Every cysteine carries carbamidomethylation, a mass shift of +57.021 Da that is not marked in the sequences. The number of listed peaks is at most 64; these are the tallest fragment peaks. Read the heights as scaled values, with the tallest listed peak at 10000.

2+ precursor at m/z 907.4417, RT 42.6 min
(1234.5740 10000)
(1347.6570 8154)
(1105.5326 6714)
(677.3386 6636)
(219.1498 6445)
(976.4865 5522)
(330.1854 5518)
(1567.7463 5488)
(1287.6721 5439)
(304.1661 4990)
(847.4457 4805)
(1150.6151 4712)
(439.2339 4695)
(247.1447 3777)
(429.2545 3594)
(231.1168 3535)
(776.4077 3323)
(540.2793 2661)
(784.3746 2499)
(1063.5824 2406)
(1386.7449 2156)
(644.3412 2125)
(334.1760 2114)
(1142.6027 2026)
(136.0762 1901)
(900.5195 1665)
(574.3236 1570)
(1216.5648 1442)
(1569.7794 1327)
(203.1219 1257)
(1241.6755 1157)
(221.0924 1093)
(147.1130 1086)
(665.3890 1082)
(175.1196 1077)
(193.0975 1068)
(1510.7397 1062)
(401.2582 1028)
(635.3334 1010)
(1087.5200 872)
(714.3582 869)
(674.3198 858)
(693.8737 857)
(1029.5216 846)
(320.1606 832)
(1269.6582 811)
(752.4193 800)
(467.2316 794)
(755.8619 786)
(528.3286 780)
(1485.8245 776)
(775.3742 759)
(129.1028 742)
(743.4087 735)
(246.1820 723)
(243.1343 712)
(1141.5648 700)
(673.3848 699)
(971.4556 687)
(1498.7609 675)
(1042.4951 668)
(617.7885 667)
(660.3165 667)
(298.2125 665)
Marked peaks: 136.0762 (immonium Y), 175.1196 (y1+), 193.0975 (int GY-CO), 219.1498 (a2+), 221.0924 (int GY), 243.1343 (int LE), 247.1447 (b2+), 304.1661 (b3+), 320.1606 (int VGY), 334.1760 (int GYL), 439.2339 (y3+), 467.2316 (b4+), 540.2793 (y4+), 617.7885 (y10++), 660.3165 (y5-NH3+), 677.3386 (y5+), 755.8619 (y12++), 775.3742 (y13-H2O++), 776.4077 (y6+), 784.3746 (y13++), 847.4457 (y7+), 976.4865 (y8+), 1087.5200 (y9-H2O+), 1105.5326 (y9+), 1216.5648 (y10-H2O+), 1234.5740 (y10+), 1347.6570 (y11+), 1567.7463 (y13+)
Peptide candidates:
1. FVGYLEEEAVHTYTR, probability 99%
Formula: C83H120N20O26
Calculated mass: 1812.8683 Da
Precursor error: +0.3 ppm
Explained intensity: 62%
Cleavages seen: 12 of 14
Protein match: Alternative oxidase (FUG_LOCUS580620, A0A2H3FWF2)
Protein's organism: Gibberella zeae
Residues the ladder does not order: F1-V2, Y13-T14

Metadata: Species sampled: Fusarium graminearum. Experimental condition: extract: stress granule-enriched fraction. The peptides come from proteins digested with trypsin. These spectra were measured on Q Exactive.